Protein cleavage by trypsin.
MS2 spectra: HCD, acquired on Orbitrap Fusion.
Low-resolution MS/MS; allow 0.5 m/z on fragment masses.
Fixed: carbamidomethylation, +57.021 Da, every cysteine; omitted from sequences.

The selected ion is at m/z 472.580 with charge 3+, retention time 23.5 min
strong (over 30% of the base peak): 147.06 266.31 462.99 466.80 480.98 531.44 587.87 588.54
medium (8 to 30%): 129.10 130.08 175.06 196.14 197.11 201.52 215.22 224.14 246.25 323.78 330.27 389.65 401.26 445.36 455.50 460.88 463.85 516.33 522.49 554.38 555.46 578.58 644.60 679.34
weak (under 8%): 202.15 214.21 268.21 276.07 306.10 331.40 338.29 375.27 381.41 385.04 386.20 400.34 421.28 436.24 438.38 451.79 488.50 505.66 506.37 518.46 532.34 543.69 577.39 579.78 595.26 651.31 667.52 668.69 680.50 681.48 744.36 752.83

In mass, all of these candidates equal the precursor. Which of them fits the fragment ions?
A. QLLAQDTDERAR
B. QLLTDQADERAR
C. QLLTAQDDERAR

Answer: C (QLLTAQDDERAR).

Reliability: high, 99%
Ions assigned: 175.06 = y1, 214.21 = a2, 224.14 = b2-H2O, 246.25 = y2, 266.31 = y4++, 323.78 = y5++, 338.29 = b3-NH3, 381.41 = y6++, 445.36 = y7++, 466.80 = p-H2O+++, 480.98 = y8++, 531.44 = y4 or y9++, 587.87 = y10++, 644.60 = y11++